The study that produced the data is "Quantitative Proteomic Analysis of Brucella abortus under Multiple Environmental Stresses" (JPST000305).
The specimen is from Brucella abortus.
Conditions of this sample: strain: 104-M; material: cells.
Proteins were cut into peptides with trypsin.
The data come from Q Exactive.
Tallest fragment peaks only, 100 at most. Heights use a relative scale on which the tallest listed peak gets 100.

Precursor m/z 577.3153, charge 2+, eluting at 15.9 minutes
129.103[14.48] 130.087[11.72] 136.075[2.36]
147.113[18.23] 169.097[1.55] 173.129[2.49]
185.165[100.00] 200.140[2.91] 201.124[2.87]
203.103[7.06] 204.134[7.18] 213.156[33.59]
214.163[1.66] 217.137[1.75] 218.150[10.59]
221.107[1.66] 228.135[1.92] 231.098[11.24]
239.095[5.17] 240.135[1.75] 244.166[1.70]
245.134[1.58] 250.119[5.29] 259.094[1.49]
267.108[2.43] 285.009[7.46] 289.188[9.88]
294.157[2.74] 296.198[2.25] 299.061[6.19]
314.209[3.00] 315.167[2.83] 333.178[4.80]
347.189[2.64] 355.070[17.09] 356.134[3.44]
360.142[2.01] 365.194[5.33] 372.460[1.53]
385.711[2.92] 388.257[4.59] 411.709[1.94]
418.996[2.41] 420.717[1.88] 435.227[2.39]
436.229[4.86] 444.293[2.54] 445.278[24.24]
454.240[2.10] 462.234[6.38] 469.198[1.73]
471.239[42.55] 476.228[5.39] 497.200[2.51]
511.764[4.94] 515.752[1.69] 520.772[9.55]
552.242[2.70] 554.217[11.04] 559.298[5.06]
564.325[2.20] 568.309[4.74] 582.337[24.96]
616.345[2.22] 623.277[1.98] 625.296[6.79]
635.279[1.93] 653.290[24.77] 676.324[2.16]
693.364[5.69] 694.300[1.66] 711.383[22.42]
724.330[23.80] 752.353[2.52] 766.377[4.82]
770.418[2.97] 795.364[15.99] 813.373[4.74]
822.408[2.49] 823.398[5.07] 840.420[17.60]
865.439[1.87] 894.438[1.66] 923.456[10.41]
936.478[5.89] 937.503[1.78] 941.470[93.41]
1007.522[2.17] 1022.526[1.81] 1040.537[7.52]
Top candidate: LVTEEHGVAAK (high)
PTMs: none
Formula: C50H84N14O17
Intensity explained: 72%
From protein: Ribonuclease D (rnd, Q57DZ9)
Residues the ladder does not order: none
Fragment annotation: 129.103 y1-18 | 130.087 y1-17 | 147.113 y1 | 185.165 a2 | 200.140 y2-18 | 201.124 y2-17 | 203.103 TE-28 internal | 213.156 b2 | 218.150 y2 | 228.135 GVA internal | 231.098 TE internal | 259.094 EE internal | 267.108 EH internal | 289.188 y3 | 294.157 HGV internal | 296.198 b3-18 | 314.209 b3 | 347.189 y7-18^2 | 360.142 TEE internal | 365.194 HGVA internal | 388.257 y4 | 411.709 y8-18^2 | 420.717 y8^2 | 445.278 y5 | 462.234 y9-18^2 | 471.239 y9^2 | 497.200 TEEH internal | 511.764 y10-18^2 | 520.772 y10^2 | 568.309 precursor-18^2 | 582.337 y6 | 693.364 y7-18 | 711.383 y7 | 766.377 b7 | 822.408 y8-18 | 823.398 y8-17 | 840.420 y8 | 865.439 b8 | 923.456 y9-18 | 936.478 b9 | 941.470 y9 | 1007.522 b10 | 1022.526 y10-18 | 1040.537 y10